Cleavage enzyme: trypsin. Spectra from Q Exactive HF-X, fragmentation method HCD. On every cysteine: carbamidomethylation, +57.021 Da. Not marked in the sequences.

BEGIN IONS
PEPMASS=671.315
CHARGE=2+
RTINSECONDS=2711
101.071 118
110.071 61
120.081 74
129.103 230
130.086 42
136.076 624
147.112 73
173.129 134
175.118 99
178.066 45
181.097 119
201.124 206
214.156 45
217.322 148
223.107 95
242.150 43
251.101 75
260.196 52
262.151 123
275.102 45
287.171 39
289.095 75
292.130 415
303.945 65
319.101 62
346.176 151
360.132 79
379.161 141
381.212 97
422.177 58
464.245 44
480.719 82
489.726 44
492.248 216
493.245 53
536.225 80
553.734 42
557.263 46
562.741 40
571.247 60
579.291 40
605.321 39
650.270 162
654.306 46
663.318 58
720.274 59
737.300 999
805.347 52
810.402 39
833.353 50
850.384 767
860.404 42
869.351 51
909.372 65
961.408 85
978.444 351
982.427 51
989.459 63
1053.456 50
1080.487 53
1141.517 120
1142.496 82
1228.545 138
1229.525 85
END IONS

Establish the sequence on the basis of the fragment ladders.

In neutral form, the 2+ precursor at m/z 671.315 has a mass of 1340.615 Da.

y series read C-terminus first; origin at water plus a proton (19.018):
y1 175.118: +156.100 = R
y2 262.151: +87.033 = S
y3 422.177: +160.026 = C(+57.02)
y4 536.225: +114.048 = N
y5 650.270: +114.045 = N
y6 737.300: +87.030 = S
y7 850.384: +113.084 = L/I
y8 978.444: +128.060 = Q
y9 1141.517: +163.073 = Y
y10 1228.545: +87.028 = S
Last y ion to MH+: 113.08 = L/I

b ladder from the N-terminus, baseline proton = 1.007:
b2 201.124: +200.117 = a gap that fits L/I + S, or T + V (order open)
b4 492.248: +291.124 = a gap that fits Q + Y (order open)
b5 605.321: +113.073 = L/I
b? 1080.487: +475.166 = a stretch that the mass alone does not identify
The last b ion falls 243.13 short of MH+ minus water, which corresponds to a gap that fits D + K, or R + S (order open)

Assigned peptide ISYQISNNCSR, theoretical mass 1340.614 Da. Telling L from I takes more than these masses.

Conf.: 0.99
Fragment matches:
- Imm-Q, 101.07
- Imm-Y, 136.08
- a2, 173.13
- y1, 175.12
- b2, 201.12
- QI-CO internal, 214.16
- SY-CO internal, 223.11
- QI internal, 242.15
- SY internal, 251.10
- y2, 262.15
- YQ internal, 292.13
- b3-H2O, 346.18
- SYQ internal, 379.16
- y3, 422.18
- y8-H2O++, 480.72
- y8++, 489.73
- b4, 492.25
- y4, 536.23
- y9-NH3++, 562.74
- y9++, 571.25
- b5, 605.32
- y5, 650.27
- y6-NH3, 720.27
- y6, 737.30
- y7-NH3, 833.35
- y7, 850.38
- y8-NH3, 961.41
- y8, 978.44
- b9, 1080.49
- y9, 1141.52
- y10, 1228.55